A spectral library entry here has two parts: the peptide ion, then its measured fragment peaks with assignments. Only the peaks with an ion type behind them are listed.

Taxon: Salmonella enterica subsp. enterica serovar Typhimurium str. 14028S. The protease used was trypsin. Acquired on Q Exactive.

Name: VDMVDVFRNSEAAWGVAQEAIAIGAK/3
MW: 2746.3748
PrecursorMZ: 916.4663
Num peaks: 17
244.109 8 internal WG
275.172 28 y3
329.147 5 internal AQE
346.143 15 b3
388.257 15 y4
459.294 22 y5
572.377 11 y6
643.410 18 y7
772.455 25 y8
900.511 42 y9
971.551 100 y10
1070.613 12 y11
1127.640 100 y12
1292.581 15 b11
1363.639 39 b12
1434.665 84 b13
1677.778 47 b15
Confidence: almost certain, 99%